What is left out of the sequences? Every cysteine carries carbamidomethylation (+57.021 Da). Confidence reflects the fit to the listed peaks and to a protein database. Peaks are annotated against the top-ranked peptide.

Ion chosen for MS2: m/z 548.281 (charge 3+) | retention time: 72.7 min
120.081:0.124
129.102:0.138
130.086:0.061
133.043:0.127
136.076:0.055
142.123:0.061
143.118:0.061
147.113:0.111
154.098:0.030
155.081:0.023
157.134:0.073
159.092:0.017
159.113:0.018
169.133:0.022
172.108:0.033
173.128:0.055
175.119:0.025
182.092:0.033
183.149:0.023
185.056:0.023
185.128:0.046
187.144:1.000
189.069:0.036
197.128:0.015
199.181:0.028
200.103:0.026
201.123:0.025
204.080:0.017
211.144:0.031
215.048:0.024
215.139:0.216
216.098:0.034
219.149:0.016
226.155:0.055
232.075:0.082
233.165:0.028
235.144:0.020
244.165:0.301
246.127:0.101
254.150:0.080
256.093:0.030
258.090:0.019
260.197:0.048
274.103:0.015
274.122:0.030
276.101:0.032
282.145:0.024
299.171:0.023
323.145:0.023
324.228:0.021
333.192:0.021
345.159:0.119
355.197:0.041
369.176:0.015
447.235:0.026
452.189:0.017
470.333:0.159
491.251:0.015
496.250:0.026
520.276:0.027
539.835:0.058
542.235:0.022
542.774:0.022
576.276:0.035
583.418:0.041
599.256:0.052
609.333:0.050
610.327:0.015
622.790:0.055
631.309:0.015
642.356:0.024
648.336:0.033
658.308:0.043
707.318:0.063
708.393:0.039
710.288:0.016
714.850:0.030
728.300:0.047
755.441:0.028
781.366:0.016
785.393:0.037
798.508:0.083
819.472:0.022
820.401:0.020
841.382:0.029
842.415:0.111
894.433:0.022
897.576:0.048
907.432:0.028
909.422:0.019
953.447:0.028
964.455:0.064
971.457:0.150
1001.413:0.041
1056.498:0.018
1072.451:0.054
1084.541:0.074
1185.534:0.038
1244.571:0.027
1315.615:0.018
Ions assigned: 147.113: y1, 244.165: y2, 520.276: y4, 648.336: y5, 785.393: y6, 842.415: y7, 971.457: y8, 1084.541: y9, 542.774: y9++, 1244.571: y10, 622.790: y10++, 1315.615: y11, 658.308: y11++, 714.850: y12++, 215.139: b2, 129.102: y1-H2O, 130.086: y1-NH3, 226.155: y2-H2O, 355.197: y3-H2O, 631.309: y5-NH3, 953.447: y8-H2O, 197.128: b2-H2O, 187.144: a2, 157.134: int. IA-CO, 185.128: int. IA, 204.080: int. AC-CO, 232.075: int. AC, 246.127: int. CI-CO, 274.122: int. CI, 323.145: int. GHQ, 345.159: int. IAC, 452.189: int. EGHQ, 542.235: int. HQFE, 120.081: Imm-F, 133.043: Imm-C(cam)
Likeliest peptide: TIIACIEGHQFEPK (prob. 0.99)
Modified residues: only the fixed ones
Matched intensity: 60%
Backbone bonds with an ion: 11 of 13
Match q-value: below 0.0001
Measured neutral mass: 1641.821 Da
Residues whose order the peaks leave open: T1-I2, F11-E12

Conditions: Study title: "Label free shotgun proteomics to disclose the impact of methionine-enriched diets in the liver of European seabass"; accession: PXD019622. The biological source of the sample is Dicentrarchus labrax. Experimental condition: material: liver; time: 85 days of feeding. Cleavage enzyme: trypsin. Acquired on Q Exactive.